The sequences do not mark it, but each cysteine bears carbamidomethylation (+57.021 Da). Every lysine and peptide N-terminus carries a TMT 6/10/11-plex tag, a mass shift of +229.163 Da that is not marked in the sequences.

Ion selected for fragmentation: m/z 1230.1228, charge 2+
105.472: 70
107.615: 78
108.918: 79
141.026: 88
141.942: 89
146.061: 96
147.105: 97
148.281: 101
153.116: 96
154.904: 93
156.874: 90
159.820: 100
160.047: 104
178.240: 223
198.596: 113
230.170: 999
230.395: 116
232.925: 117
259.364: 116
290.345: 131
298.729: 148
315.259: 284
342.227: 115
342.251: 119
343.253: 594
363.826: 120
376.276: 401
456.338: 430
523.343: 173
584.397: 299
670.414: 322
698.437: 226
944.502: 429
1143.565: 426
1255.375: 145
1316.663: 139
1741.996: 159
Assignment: LIQNMDATAEPCTDFFK
Estimated confidence: 99%
Close rivals: none close
Formula: C103[13C]8H173N23[15N]2O33S2
Precursor mass error: +1.3 ppm
Bond coverage: 9 of 16
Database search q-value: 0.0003
Protein: Neprilysin (MME, A0ABI7WS94)
Labelled peaks:
ion	m/z
intact tag	230.17
a1	315.26
b1	343.25
y1	376.28
b2	456.34
y2	523.34
b3	584.40
y3	670.41
b4	698.44
b6	944.50
y7	1143.57
b10	1316.66

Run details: The sample was sourced from Felis catus. The sample: material: kidney cortex. Proteins were proteolysed with trypsin. The experiment used Orbitrap Fusion Lumos as its mass spectrometer.